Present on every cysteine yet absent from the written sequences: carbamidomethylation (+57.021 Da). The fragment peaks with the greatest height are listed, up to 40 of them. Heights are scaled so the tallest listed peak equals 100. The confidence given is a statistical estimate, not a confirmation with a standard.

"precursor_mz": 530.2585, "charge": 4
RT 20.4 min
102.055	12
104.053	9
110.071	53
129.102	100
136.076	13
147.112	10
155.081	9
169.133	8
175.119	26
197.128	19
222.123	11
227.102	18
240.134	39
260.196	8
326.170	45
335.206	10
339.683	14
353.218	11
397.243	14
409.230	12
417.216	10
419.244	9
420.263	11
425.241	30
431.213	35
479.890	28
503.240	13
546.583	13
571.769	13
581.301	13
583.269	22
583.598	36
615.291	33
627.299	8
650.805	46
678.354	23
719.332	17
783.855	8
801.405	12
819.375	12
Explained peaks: 175.119 y1 +R | 419.244 y3 +IM | 417.216 y6^2+ +REE | 503.240 y8^2+ +GD | 571.769 y9^2+ +H | 615.291 y10^2+ +S | 650.805 y11^2+ +A | 719.332 y12^2+ +H | 479.890 y12^3+ | 783.855 y13^2+ +E | 819.375 y14^2+ +A | 546.583 y14^3+ | 240.134 b2 +[Gln->pyro-Glu]-QK | 353.218 b3 +I | 326.170 b9^3+ | 222.123 b2-H2O | 335.206 b3-H2O | 102.055 E immonium | 104.053 M immonium | 110.071 H immonium
Best match: [Gln->pyro-Glu]-QKIQAEHASHGDREEIMR [secure]
Modifications: cyclisation to pyroglutamate on the N-terminus; Molecular formula: C87H140N30O30S; Monoisotopic mass: 2117.0072 Da; Share of listed intensity explained: 50%; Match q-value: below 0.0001; Protein: Structural maintenance of chromosomes protein 6 (SMC6, Q96SB8); Location: 876-893; Neutral mass: 2117.005 Da

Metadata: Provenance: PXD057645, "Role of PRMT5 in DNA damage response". Sample: Homo sapiens. The study examines PRMT5, a symmetric arginine dimethyltransferase, and its interacting nuclear and mitochondrial proteins in human cells, and evaluates arginine methylation of these partners. Sample conditions: treatment: untreated. Enzymatic digestion was performed using trypsin. Instrument used: Orbitrap Exploris 240. Fragmentation used: HCD.